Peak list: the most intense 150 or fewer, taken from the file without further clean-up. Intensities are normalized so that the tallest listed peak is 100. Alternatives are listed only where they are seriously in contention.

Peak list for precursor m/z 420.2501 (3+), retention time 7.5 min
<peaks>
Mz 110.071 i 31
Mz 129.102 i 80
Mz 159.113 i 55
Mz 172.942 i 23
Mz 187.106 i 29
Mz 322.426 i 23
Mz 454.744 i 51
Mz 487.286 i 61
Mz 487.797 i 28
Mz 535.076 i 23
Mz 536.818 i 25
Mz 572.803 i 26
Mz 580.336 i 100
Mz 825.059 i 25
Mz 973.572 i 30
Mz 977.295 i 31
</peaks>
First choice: VSVAEKLKEQK
Certainty: good, 90%
Formula: C55H99N15O18 | Calculated monoisotopic mass: 1257.7293 Da | Precursor mass error: -0.6 ppm | Backbone bonds with an ion: 3 of 10 | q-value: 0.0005 | Species: Eubacterium maltosivorans | Precursor neutral mass: 1257.728 Da | Residues whose order the peaks leave open: A4-K11
Interpreted peaks:
m/z 973.572: y8+
m/z 487.286: y8++
m/z 536.818: y9++ +V
m/z 580.336: y10++ +S
m/z 187.106: b2+ +VS
m/z 129.102: y1-H2O+
m/z 159.113: a2+

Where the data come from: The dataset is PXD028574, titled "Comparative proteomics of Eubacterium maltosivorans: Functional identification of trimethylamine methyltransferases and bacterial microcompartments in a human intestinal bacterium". Organism of origin: Eubacterium maltosivorans. Conditions of this sample: material: cells; medium: basal medium with 2.5 g/L peptone and 2.5 g/L yeast extract; treatment: carnitine; dose: 20 mM; time: late exponential phase. Protease for the digest: trypsin. These are HCD spectra acquired on Orbitrap Exploris 480.